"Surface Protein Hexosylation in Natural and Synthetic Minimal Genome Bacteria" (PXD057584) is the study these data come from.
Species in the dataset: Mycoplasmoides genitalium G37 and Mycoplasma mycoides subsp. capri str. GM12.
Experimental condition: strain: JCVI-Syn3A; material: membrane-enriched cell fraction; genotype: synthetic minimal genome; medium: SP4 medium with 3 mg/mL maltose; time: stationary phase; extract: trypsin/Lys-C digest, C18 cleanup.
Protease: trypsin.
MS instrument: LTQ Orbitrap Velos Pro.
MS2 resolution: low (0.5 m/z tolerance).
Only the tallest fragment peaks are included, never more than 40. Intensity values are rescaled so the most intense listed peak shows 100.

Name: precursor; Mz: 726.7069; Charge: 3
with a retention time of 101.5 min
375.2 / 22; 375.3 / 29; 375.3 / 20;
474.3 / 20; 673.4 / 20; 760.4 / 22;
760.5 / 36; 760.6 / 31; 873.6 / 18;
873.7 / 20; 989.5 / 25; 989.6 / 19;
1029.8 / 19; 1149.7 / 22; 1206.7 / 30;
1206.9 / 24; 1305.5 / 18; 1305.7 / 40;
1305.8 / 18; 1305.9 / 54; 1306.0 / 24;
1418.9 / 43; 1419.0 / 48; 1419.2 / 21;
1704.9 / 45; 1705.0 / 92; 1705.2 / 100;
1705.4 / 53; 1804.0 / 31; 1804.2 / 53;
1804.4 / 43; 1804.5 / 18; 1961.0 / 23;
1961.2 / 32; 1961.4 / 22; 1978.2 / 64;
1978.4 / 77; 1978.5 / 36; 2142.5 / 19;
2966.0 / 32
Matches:
- TVSLNDAYDAVGVISQAVNNK: 90%
Modified residues: none; Elemental formula: C93H152N26O34; Monoisotopic mass: 2177.0964 Da; Mass error: +1.1 ppm; Cleavages seen: 8 of 20; From protein: Cell division protein FtsZ (ftsZ, A0AAE2EJT1); Residues: 265-285; Residues the ladder does not order: T1-V2, S3-V11, Q16-A17, N19-K21
Ions assigned:
375.2 / 22 [unknown]; 375.3 / 29 [y3]; 375.3 / 20 [unknown];
474.3 / 20 [y4]; 673.4 / 20 [y6]; 760.4 / 22 [unknown];
760.5 / 36 [y7]; 760.6 / 31 [unknown]; 873.6 / 18 [unknown];
873.7 / 20 [y8]; 989.5 / 25 [y19^2]; 989.6 / 19 [unknown];
1029.8 / 19 [y10]; 1149.7 / 22 [b11]; 1206.7 / 30 [b12];
1206.9 / 24 [unknown]; 1305.5 / 18 [unknown]; 1305.7 / 40 [unknown];
1305.8 / 18 [unknown]; 1305.9 / 54 [b13]; 1306.0 / 24 [unknown];
1418.9 / 43 [unknown]; 1419.0 / 48 [b14]; 1419.2 / 21 [unknown];
1704.9 / 45 [unknown]; 1705.0 / 92 [unknown]; 1705.2 / 100 [b17];
1705.4 / 53 [unknown]; 1804.0 / 31 [unknown]; 1804.2 / 53 [b18];
1804.4 / 43 [unknown]; 1804.5 / 18 [unknown]; 1961.0 / 23 [y19-NH3];
1961.2 / 32 [unknown]; 1961.4 / 22 [unknown]; 1978.2 / 64 [unknown];
1978.4 / 77 [y19]; 1978.5 / 36 [unknown]; 2142.5 / 19 [unknown];
2966.0 / 32 [unknown]